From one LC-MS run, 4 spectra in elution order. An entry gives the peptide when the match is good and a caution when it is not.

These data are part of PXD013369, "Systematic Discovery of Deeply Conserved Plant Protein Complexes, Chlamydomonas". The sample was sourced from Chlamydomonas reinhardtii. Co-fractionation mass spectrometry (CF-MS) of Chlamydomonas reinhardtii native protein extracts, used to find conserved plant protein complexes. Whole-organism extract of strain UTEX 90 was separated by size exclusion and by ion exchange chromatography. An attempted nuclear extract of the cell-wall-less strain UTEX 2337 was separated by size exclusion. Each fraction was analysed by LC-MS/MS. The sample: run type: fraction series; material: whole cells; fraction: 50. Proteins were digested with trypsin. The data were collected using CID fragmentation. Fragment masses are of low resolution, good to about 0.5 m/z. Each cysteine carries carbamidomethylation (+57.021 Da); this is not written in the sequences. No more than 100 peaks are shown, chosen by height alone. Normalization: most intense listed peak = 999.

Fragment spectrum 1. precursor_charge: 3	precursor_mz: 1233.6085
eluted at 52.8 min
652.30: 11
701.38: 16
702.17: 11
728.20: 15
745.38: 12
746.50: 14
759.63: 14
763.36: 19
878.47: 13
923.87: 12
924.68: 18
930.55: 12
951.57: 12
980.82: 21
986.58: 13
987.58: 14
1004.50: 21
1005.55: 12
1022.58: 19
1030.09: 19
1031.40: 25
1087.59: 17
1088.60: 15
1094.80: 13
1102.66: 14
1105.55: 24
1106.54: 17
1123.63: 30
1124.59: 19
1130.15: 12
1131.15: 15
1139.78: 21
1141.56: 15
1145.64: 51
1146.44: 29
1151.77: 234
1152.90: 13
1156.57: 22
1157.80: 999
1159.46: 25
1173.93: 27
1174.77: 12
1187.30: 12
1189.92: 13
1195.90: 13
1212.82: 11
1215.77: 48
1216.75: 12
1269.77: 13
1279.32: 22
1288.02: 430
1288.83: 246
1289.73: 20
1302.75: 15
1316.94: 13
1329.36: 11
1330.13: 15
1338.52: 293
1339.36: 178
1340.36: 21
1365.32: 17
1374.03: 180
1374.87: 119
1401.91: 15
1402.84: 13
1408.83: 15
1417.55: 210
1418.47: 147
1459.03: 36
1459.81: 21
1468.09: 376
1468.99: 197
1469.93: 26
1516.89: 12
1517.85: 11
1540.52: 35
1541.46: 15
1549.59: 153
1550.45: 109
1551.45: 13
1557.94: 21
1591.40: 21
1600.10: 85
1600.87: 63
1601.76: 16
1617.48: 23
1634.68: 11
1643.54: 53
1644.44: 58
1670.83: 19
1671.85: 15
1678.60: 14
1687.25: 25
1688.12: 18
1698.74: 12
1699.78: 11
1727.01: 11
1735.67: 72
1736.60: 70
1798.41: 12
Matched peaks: 1031.40: y8, 1215.77: y10 +LA, 980.82: y17²⁺, 1173.93: y21²⁺, 1288.02: y23²⁺ +PM, 1338.52: y24²⁺ +T, 1374.03: y25²⁺ +A, 1417.55: y26²⁺ +S, 1468.09: y27²⁺ +T, 1549.59: y28²⁺ +Y, 1600.10: y29²⁺ +T, 1643.54: y30²⁺ +S, 1735.67: y32²⁺ +PS, 1123.63: b11, 1004.50: b10-H2O, 1105.55: b11-H2O, 1005.55: b10-H2O iso1, 1106.54: b11-H2O iso1, 1124.59: b11 iso1, 1216.75: y10 iso1
Suggested sequence: LNPSSTYTSATPMSAEVINTDDVSLATFTEHLKR at M+2
Estimated probability: 0.65
Other contenders: LNPSSTYTSATPMSAEVIN[+0.9840]TDDVSLATFTEHLKR at M+1, probability 0.30
Measured neutral mass: 3697.804 Da (M+2 peak)

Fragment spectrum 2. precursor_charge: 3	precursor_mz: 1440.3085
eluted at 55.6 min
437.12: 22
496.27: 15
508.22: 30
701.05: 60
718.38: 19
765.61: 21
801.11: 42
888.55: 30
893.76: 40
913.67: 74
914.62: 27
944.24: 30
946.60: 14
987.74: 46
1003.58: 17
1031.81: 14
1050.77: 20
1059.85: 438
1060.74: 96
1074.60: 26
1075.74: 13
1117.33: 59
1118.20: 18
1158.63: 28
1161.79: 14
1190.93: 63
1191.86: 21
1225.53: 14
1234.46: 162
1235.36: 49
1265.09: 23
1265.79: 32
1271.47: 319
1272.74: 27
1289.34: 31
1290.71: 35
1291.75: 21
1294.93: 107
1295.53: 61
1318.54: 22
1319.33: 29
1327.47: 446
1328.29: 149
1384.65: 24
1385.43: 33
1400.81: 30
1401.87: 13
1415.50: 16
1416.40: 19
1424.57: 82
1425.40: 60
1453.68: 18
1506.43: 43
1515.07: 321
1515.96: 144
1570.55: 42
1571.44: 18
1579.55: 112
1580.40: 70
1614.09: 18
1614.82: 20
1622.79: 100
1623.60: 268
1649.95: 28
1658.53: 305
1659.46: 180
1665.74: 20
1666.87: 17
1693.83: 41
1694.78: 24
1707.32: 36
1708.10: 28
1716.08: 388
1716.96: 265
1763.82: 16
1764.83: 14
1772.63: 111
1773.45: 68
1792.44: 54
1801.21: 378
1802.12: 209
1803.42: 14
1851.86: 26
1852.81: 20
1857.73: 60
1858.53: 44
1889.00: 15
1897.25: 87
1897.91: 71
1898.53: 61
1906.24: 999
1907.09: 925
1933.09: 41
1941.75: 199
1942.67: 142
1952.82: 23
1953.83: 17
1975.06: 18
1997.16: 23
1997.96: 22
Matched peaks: 913.67: y7, 1059.85: y20²⁺, 1234.46: y23²⁺ +SFD, 1327.47: y24²⁺ +W, 1385.43: y25²⁺ +D, 1515.07: y27²⁺ +YP, 1579.55: y28²⁺ +E, 1623.60: y29²⁺ +S, 1658.53: y30²⁺ +A, 1716.08: y31²⁺ +D, 1772.63: y32²⁺ +L, 1801.21: y33²⁺ +G, 1906.24: y35²⁺ +PL, 1271.47: y35³⁺, 1941.75: y36²⁺ +A, 1294.93: y36³⁺, 437.12: b3 +CFE, 508.22: b4 +A, 888.55: b8, 1074.60: b10 +DA, 1290.71: b12 +SE, 1453.68: b13 +Y, 1665.74: b15 +PD, 1851.86: b16 +W, 1295.53: b24²⁺, 1384.65: y12-NH3, 1424.57: y26-H2O²⁺, 1897.25: b35²⁺ or y35-H2O²⁺, 914.62: y7 iso1, 1075.74: b10 iso1, 1291.75: b12 iso1, 1666.87: b15 iso1, 1852.81: b16 iso1
Suggested sequence: CFEAPLGLDASEYPDWSFDGSSTGQAEGNN[+0.9840]SDCILRPVR
Estimated probability: 0.40
Other contenders: CFEAPLGLDASEYPDWSFDGSSTGQAEGN[+0.9840]NSDCILRPVR, probability 0.30; CFEAPLGLDASEYPDWSFDGSSTGQ[+0.9840]AEGNNSDCILRPVR, probability 0.25
Measured neutral mass: 4317.904 Da

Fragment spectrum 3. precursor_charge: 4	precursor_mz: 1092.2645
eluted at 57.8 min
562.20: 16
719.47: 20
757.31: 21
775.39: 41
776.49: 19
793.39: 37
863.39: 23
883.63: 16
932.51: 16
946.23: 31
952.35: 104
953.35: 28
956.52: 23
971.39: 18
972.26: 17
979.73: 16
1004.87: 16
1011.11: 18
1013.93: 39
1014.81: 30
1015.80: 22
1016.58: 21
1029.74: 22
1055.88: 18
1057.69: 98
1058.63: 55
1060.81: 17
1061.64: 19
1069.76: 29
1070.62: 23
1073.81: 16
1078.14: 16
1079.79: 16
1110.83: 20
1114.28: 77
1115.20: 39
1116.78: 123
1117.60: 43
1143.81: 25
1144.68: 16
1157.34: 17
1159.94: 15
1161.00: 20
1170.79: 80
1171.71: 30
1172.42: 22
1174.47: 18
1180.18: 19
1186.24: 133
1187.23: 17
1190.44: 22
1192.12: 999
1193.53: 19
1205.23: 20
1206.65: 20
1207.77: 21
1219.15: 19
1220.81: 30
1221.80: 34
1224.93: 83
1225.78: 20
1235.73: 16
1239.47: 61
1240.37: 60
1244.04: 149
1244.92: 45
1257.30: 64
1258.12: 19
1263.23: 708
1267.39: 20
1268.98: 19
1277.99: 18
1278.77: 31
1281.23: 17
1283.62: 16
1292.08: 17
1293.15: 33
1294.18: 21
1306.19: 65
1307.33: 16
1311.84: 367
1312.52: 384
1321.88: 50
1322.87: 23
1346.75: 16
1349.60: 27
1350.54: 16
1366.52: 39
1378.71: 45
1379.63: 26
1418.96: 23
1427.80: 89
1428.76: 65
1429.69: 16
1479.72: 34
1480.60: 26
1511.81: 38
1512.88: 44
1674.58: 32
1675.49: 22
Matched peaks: 863.39: y6, 1366.52: y10, 1479.72: y11 +I, 1057.69: y17²⁺, 1427.80: y24²⁺, 952.35: y24³⁺, 1116.78: y30³⁺, 1224.93: y33³⁺ +VPK, 1244.04: y34³⁺ +G, 1311.84: y36³⁺ +FG, 793.39: b8, 1511.81: b16, 1293.15: b26²⁺, 775.39: b8-H2O, 1312.52: y22-H2O²⁺ or a14, 776.49: b8-H2O iso1, 1480.60: y11 iso1
Suggested sequence: MTSIFGGVPKPPAGGNPDSNTLISDMTTVICLDDYHCLDR at M+1
Estimated probability: 0.95
Other contenders: nothing close
PTMs: only the fixed ones; Calculated mass: 4364.0222 Da; Measured neutral mass: 4365.029 Da (M+1 peak)

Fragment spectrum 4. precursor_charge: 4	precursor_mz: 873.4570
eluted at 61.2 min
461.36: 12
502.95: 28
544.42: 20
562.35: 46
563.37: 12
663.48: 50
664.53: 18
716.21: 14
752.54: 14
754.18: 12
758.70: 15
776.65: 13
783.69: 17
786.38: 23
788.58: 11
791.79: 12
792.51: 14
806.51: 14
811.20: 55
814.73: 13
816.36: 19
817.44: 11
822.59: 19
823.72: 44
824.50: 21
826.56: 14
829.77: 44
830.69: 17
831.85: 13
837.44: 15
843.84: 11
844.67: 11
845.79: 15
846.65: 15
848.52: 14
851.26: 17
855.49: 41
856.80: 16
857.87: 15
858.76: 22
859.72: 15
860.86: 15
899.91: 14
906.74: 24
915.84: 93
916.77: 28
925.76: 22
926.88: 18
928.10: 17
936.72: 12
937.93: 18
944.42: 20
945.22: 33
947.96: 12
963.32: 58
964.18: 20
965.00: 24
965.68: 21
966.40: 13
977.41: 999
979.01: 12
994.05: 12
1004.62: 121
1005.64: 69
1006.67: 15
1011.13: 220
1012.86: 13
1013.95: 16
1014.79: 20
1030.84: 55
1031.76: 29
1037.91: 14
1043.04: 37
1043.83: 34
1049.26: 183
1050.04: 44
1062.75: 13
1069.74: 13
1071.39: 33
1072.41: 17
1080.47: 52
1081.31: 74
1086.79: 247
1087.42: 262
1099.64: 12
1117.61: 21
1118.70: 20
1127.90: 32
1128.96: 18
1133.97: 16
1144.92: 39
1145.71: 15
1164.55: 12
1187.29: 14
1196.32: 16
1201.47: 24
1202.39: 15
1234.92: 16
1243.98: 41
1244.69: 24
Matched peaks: 663.48: y7, 1004.62: y10 +PMI, 1117.61: y11 +L, 915.84: y17²⁺, 1030.84: y19²⁺ +MV, 1144.92: y21²⁺ +EV, 1201.47: y22²⁺ +L, 1049.26: y29³⁺, 1086.79: y30³⁺ +L, 562.35: b5, 1243.98: b22²⁺, 563.37: b5 iso1, 664.53: y7 iso1, 1005.64: y10 iso1
Suggested sequence: TMLDTPGPYLLEVMVPHIEHVLPMIPGGASFK at M+1
Estimated probability: 0.99
Other contenders: nothing close
PTMs: none; Calculated mass: 3488.7910 Da; Measured neutral mass: 3489.799 Da (M+1 peak)